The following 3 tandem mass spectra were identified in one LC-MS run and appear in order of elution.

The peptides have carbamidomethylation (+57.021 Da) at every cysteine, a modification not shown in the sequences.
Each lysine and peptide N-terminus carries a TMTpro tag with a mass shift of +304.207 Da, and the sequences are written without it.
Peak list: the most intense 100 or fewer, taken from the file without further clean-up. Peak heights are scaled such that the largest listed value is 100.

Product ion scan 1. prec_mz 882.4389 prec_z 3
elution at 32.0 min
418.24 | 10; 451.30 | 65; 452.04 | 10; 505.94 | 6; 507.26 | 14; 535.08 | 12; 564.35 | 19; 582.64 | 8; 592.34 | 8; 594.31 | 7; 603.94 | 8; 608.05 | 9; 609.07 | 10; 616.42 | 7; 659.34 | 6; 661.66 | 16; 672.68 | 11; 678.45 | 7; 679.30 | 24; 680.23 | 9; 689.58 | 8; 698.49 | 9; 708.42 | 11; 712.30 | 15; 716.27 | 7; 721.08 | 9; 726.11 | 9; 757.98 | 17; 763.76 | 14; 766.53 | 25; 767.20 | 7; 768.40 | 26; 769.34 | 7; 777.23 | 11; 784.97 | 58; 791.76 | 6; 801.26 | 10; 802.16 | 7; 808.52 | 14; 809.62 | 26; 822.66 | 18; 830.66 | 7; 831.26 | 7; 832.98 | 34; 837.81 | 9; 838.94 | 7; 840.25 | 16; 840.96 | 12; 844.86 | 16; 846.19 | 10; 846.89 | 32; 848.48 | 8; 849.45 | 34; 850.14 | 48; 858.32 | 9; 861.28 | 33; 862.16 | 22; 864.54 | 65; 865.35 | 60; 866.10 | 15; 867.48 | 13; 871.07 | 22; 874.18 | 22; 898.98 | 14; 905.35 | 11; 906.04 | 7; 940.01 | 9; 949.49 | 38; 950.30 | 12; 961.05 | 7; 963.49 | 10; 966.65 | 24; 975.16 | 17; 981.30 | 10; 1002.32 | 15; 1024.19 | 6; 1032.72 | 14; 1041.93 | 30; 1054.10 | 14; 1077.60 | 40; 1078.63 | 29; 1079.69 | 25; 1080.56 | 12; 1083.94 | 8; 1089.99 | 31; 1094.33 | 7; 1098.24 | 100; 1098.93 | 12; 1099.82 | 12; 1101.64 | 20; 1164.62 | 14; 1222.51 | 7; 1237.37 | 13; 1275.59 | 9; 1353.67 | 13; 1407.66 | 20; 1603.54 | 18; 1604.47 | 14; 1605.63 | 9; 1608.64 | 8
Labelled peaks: 1098.24 b16 2+ | 451.30 y1 | 784.97 y11 2+ | 1077.60 b6 | 949.49 b5 | 832.98 b11 2+ | 1041.93 b15 2+ | 1078.63 b6 M+1 | 768.40 b10 2+ | 766.53 y4 | 679.30 y3 | 1407.66 b9 | 564.35 y2 | 975.16 b14-H2O 2+ | 1164.62 b7 | 1353.67 y9 | 867.48 y5 | 950.30 b5 M+1 | 963.49 y6-H2O | 680.23 y3 M+1 | 594.31 b2
Top hit: CEQQVQSQDQENTSDLK (99%)
Calculated monoisotopic mass: 2644.2896 Da; Precursor error: +2.0 ppm; Residues the ladder does not order: C1-E2, Q3-V5

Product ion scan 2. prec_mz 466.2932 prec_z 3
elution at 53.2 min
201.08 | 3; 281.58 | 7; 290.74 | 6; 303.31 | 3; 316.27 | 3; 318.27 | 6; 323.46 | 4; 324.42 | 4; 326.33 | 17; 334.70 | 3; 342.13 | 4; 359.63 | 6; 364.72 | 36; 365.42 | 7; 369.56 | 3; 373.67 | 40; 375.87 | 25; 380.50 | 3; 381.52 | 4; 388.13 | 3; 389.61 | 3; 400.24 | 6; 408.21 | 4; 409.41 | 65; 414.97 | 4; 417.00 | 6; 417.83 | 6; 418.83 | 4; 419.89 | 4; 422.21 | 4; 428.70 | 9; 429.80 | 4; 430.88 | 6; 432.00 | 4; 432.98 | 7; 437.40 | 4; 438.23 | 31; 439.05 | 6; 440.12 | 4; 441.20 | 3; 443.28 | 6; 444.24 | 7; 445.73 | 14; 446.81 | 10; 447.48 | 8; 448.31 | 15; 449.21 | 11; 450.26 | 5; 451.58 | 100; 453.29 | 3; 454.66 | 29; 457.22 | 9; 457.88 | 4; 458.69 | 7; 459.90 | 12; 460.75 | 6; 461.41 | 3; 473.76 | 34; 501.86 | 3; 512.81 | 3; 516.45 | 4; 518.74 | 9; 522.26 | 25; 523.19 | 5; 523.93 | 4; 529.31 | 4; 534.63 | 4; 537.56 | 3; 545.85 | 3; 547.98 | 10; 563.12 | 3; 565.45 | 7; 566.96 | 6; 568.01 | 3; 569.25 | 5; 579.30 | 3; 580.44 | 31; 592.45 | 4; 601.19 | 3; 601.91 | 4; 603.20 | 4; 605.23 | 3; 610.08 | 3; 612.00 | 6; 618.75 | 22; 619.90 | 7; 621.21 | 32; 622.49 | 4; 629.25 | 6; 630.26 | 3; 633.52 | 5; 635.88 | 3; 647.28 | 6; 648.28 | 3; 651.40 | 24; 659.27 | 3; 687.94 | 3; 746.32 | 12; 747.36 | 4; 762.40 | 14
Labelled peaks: 451.58 y1 | 409.41 b5 2+ | 373.67 b4 2+ | 364.72 b4-H2O 2+ | 473.76 b6 2+ | 580.44 y2 | 375.87 y4 2+ | 651.40 y3 | 326.33 y3 2+ | 746.32 b4 | 747.36 b4 M+1
Top hit: LQTVAEK (90%)
Calculated monoisotopic mass: 1395.8583 Da; Precursor error: -0.4 ppm; Residues the ladder does not order: L1-T3

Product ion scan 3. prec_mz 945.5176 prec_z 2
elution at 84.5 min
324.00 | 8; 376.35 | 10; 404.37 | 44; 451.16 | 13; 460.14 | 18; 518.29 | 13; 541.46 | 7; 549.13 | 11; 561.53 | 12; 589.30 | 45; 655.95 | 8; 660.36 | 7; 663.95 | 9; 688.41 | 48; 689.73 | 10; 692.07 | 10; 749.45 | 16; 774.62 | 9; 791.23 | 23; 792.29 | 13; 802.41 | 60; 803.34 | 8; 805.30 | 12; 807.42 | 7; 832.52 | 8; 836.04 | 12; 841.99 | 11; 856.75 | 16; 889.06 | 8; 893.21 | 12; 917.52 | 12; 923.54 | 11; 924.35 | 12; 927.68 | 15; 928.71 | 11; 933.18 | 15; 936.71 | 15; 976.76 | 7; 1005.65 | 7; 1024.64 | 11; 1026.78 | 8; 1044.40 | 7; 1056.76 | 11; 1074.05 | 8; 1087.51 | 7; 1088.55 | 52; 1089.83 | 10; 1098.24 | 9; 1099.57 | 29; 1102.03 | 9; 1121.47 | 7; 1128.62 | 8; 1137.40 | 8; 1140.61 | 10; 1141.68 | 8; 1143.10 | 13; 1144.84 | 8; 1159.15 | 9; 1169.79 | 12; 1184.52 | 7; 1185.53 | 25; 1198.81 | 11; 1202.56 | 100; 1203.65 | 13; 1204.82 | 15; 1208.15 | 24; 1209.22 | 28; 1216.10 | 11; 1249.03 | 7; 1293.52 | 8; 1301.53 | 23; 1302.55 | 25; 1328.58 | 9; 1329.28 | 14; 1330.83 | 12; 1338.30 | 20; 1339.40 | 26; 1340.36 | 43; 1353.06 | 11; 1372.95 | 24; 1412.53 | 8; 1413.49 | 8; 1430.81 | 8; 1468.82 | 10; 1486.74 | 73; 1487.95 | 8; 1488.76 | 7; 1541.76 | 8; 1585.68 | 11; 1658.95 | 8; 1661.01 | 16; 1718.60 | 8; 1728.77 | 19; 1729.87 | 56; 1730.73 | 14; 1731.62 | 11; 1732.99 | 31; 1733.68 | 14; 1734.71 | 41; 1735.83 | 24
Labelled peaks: 1202.56 y11 | 1486.74 y14 | 802.41 b5 | 1088.55 y10 | 688.41 b4 | 589.30 b3 | 404.37 b1 | 1099.57 b8 | 1185.53 y11-NH3 | 791.23 y7 | 1301.53 y12 | 460.14 y4 | 936.71 precursor-H2O 2+ | 1203.65 y11 M+1 | 518.29 b2 | 792.29 y7 M+1 | 1198.81 b9 | 376.35 a1 | 1430.81 b11 | 1658.95 b13 | 803.34 b5 M+1 | 1184.52 y11-H2O | 660.36 a4
Top hit: VNAVNPTVVMTPMGR (99%)
Calculated monoisotopic mass: 1889.0188 Da; Precursor error: +1.0 ppm; Residues the ladder does not order: P6-V8, M10-T11, P12-M13, G14-R15

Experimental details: Taxonomy: Mus musculus. Recorded for this sample: material: liver; mixed channels: liver from 8 mouse strains (129S1/SvImJ, A/J, C57BL/6J, CAST/EiJ, NOD/ShiLtJ, NZO/HlLtJ, PWK/PhJ, WSB/EiJ). Protease for the digest: trypsin. Precursors were fragmented using CID; instrument: Orbitrap Eclipse. Fragments were measured at unit resolution, so match them within 0.5 m/z.